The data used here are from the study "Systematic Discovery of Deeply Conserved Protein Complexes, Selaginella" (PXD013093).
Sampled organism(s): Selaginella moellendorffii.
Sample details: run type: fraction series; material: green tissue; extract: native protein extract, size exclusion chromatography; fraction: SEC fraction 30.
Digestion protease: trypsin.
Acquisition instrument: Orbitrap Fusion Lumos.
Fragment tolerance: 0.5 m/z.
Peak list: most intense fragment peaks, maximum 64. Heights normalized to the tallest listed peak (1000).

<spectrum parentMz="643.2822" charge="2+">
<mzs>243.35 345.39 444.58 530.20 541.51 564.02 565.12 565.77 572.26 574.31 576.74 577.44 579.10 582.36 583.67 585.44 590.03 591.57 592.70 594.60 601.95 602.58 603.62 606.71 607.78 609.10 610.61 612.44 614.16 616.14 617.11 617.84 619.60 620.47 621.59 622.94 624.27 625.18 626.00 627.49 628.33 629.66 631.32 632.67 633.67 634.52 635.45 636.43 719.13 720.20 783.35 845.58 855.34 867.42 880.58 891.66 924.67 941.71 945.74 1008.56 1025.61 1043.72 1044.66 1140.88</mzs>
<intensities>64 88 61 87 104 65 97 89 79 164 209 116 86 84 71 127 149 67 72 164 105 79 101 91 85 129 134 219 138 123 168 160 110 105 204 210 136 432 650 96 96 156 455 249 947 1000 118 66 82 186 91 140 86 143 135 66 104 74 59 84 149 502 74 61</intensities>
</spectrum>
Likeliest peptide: NQYC[+57.0215]M[+15.9949]EVTPK
Match confidence: 95%
Mods: carbamidomethylation on C4 and oxidation on M5; Chemical formula: C53H84N14O19S2; Calculated mass: 1284.5479 Da; Matched intensity: 20%; Stretches of unproven order: N1-Q2, C4-E6, T8-K10
Interpreted peaks: 243.35 b2; 345.39 y3; 444.58 y4; 634.52 precursor-H2O^2; 880.58 y7; 941.71 b7; 1025.61 b8-NH3 or y8-H2O; 1043.72 y8; 1044.66 y8 isotope